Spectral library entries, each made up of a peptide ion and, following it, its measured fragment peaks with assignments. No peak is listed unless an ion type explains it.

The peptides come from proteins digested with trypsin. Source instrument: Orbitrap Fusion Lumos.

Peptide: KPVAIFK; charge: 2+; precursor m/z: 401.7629
101.107	5	a1
120.081	37	immonium F
129.102	76	y1-H2O
130.086	33	y1-NH3
147.113	45	y1
157.132	4	internal-AI-CO
169.133	24	internal-PV-CO
185.127	3	internal-AI
197.128	27	internal-PV
209.127	4	b2-NH3
226.154	6	b2
268.165	100	internal-PVA
276.170	6	y2-H2O
284.197	6	internal-VAI
294.180	45	y2
307.212	4	b3-H2O
325.221	4	b3
332.193	4	internal-AIF
379.233	6	b4-NH3
381.249	39	internal-PVAI
393.250	5	parent-NH3²⁺
396.259	8	b4
407.268	13	y3
478.302	38	y4
509.342	14	b5
528.319	9	internal-PVAIF
577.368	21	y5
656.407	8	b6
674.422	93	y6
Estimated probability: 99%

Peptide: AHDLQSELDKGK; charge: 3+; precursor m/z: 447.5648
101.071	19	immonium Q
102.055	36	immonium E
110.071	34	immonium H
129.102	100	y1-H2O
130.087	19	y1-NH3
147.113	24	y1
166.617	10	y3²⁺
181.109	17	a2
186.123	11	y2-H2O
204.135	33	y2
209.104	52	b2
324.131	96	b3
332.230	32	y3
437.212	43	b4
444.222	19	y8-NH3²⁺
560.338	34	y5
689.381	13	y6
776.416	16	y7
Estimated probability: 99%

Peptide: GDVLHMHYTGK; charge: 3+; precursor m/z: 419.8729
101.107	1	immonium K
104.053	3	immonium M
110.071	57	immonium H
129.102	35	y1-H2O
130.086	13	y1-NH3
136.075	23	immonium Y
145.061	15	a2
147.113	21	y1
159.076	1	internal-TG
173.055	16	b2
185.164	15	internal-VL-CO
186.123	10	y2-H2O
187.107	34	y2-NH3
204.134	33	y2
213.160	3	internal-VL
215.102	5	internal-DV
223.155	12	internal-LH-CO
241.111	8	internal-HM-CO
251.150	37	internal-LH
269.106	37	internal-HM
272.126	14	b3
287.172	3	y3-H2O
301.129	15	internal-HY
303.156	3	y5²⁺
305.182	28	y3
350.217	14	internal-VLH
382.188	13	internal-LHM
402.179	4	internal-HYT
406.166	6	internal-HMH
432.170	16	internal-MHY
450.232	3	y4-H2O
459.198	3	internal-HYTG
465.247	2	internal-DVLH
468.245	33	y4
493.747	16	y8²⁺
519.250	3	internal-LHMH
522.270	2	b5
533.219	5	internal-MHYT
587.295	7	y5-H2O
605.302	34	y5
718.333	9	y6-H2O
736.344	61	y6
790.370	3	b7
855.389	15	y7-H2O
873.401	100	y7
Estimated probability: 99%

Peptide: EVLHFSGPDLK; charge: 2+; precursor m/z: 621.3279
110.071	65	immonium H
120.081	23	immonium F
129.102	47	y1-H2O
130.086	35	y1-NH3
147.113	73	y1
201.123	47	a2
211.108	7	b2-H2O
213.087	7	internal-PD
223.155	10	internal-LH-CO
229.118	28	b2
242.186	8	y2-H2O
251.150	22	internal-LH
257.138	7	internal-HF-CO
260.197	80	y2
270.108	9	internal-GPD
285.133	20	internal-HF
398.218	13	internal-LHF
461.250	21	b4-H2O
472.277	9	y4
479.261	29	b4
529.297	22	y5
598.330	12	a5
608.320	11	b5-H2O
616.329	56	y6
626.330	21	b5
695.348	9	b6-H2O
713.359	7	b6
745.389	6	y7-H2O
752.369	12	b7-H2O
763.398	88	y7
770.381	8	b7
882.448	4	y8-H2O
900.456	100	y8
964.448	29	b9-H2O
982.461	41	b9
1013.540	40	y9
1095.538	6	b10
1241.650	35	parent
Estimated probability: 99%

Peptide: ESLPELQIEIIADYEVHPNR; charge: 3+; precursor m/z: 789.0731
101.071	4	immonium Q
102.055	8	a1
110.071	10	immonium H
136.075	11	immonium Y
175.118	11	y1
189.087	8	a2
199.071	33	b2-H2O
199.107	24	internal-PE-CO
199.179	5	internal-II-CO
214.154	7	internal-LQ-CO
215.138	9	internal-EL-CO
217.081	21	b2
225.123	7	internal-EL-H2O
227.102	60	internal-PE
227.174	3	internal-II
242.149	17	internal-LQ
243.131	17	internal-EL
312.154	18	b3-H2O
340.186	41	internal-LPE
353.183	4	internal-ELQ-H2O
356.217	9	internal-IEI
369.185	4	y3-NH3
371.191	14	internal-ELQ
386.214	79	y3
409.208	3	b4-H2O
468.244	48	internal-PELQ
484.273	13	internal-ELQI
515.241	5	y8²⁺
523.272	53	y4
550.762	7	y9²⁺
581.327	27	internal-PELQI
622.337	28	y5
710.368	28	internal-PELQIE
728.375	6	y12²⁺
733.366	12	y6-H2O
751.380	23	y6
784.901	5	y13²⁺
839.942	6	y14-H2O²⁺
914.449	68	y7
1029.470	50	y8
1083.490	5	y9-NH3
1100.509	100	y9
1213.592	88	y10
1326.671	31	y11
1455.711	50	y12
1568.783	10	y13
1679.844	13	y14-NH3
1809.946	11	y15
2036.042	40	y17
Estimated probability: 99%

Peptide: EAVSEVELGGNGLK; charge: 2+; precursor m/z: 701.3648
102.054	3	a1
129.102	15	y1-H2O
130.085	6	y1-NH3
147.112	10	y1
159.112	7	internal-VS-CO
169.096	7	internal-VS-H2O
173.092	32	a2
183.077	21	b2-H2O
187.107	11	internal-VS
199.071	16	internal-SE-H2O
201.087	77	b2
201.122	9	internal-EV-CO
217.082	21	internal-SE
228.134	60	internal-LGG
229.117	10	internal-EV
282.144	13	b3-H2O
298.138	10	internal-VSE-H2O
299.206	17	y3-H2O
300.155	16	b3
300.189	5	y3-NH3
316.148	15	internal-VSE
317.217	9	y3
369.175	10	b4-H2O
414.232	4	y4-NH3
431.261	10	y4
445.191	9	internal-SEVE
488.281	10	y5
498.219	9	b5-H2O
516.227	10	b5
528.273	5	y6-NH3
545.304	64	y6
641.365	5	y7-NH3
658.388	64	y7
769.416	13	y8-H2O
787.428	85	y8
868.488	4	y9-H2O
886.500	63	y9
997.531	9	y10-H2O
1015.542	34	y10
1102.571	100	y11
1201.637	10	y12
Estimated probability: 99%